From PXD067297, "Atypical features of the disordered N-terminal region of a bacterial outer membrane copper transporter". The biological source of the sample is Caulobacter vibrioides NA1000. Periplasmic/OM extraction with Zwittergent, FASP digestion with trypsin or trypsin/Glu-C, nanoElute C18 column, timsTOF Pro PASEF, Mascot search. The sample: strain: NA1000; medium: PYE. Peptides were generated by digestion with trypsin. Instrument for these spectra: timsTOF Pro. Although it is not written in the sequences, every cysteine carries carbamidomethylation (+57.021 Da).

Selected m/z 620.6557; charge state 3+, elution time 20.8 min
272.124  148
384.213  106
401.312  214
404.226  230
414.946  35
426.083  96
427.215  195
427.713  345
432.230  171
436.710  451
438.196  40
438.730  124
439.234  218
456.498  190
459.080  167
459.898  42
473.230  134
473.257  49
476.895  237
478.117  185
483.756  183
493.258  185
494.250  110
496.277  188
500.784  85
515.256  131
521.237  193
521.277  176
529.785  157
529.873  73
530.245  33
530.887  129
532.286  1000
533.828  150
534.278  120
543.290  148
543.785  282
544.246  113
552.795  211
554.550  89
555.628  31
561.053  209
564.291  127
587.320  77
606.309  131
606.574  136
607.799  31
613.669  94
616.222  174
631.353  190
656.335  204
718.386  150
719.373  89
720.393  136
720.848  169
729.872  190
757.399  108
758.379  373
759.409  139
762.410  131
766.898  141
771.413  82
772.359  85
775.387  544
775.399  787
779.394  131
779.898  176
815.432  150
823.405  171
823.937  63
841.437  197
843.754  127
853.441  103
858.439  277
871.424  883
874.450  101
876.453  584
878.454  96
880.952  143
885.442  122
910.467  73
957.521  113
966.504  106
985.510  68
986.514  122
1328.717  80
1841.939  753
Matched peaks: [(404.226, "y3"), (427.215, "b8-18^2"), (438.730, "y8^2"), (483.756, "b9-18^2"), (515.256, "y4-17"), (532.286, "y4"), (534.278, "b10-18^2"), (543.290, "b10^2"), (543.785, "y10-17^2"), (606.309, "b12-18^2"), (631.353, "y5"), (656.335, "b13-17^2"), (718.386, "y6"), (757.399, "b7"), (758.379, "y7-17"), (766.898, "y14^2"), (775.399, "y7"), (779.394, "b15^2"), (779.898, "b15^2 iso1"), (858.439, "y8-18"), (871.424, "b8"), (876.453, "y8"), (880.952, "y16^2"), (966.504, "b9-18")]
Best match: VDIERGSNLTGSVQTQR
Certainty: 99%
Other possibilities: nothing close
Modified residues: none
Elemental formula: C75H130N26O29
Precursor mass error: -2.4 ppm
Backbone bonds with an ion: 11 of 16
Protein's organism: Caulobacter vibrioides
Neutral mass: 1858.945 Da
Stretches of unproven order: D2-I3, E4-S7, Q16-R17